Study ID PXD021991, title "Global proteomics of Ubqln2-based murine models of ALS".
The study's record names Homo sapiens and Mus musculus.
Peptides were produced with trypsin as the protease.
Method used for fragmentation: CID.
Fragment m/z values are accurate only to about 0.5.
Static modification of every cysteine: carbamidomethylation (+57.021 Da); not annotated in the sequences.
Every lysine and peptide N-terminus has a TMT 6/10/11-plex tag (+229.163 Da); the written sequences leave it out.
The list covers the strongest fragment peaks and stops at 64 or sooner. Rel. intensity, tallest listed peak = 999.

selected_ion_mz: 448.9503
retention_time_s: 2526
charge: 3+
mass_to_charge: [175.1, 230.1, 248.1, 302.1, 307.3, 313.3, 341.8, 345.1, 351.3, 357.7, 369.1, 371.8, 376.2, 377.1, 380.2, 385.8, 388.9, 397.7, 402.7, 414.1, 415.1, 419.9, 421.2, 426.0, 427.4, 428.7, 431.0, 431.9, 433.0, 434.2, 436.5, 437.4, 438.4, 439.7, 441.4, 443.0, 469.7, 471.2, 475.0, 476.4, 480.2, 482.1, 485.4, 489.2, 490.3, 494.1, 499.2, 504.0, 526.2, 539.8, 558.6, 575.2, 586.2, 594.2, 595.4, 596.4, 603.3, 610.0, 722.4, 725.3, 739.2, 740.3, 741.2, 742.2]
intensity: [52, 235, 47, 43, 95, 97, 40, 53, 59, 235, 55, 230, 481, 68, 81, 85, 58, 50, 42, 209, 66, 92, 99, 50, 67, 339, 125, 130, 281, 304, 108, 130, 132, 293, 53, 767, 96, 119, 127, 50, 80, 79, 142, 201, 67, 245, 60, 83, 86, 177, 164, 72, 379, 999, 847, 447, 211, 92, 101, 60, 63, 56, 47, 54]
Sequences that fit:
1. RLNENLK [confident]
Modified residues: only the fixed ones | Calculated mass: 1343.8291 Da | Mass error: -0.0 ppm | Share of listed intensity explained: 27% | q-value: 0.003 | Order not shown by the fragments: none
Peak identities:
- 376.2: y1
- 489.2: y2
- 603.3: y3
- 480.2: y6²⁺
- 499.2: b2
- 307.3: b3²⁺
- 742.2: b4
- 371.8: b4²⁺
- 428.7: b5²⁺
- 485.4: b6²⁺
- 419.9: b5-H2O²⁺
- 443.0: prec-H2O³⁺
- 377.1: y1 isotope
- 490.3: y2 isotope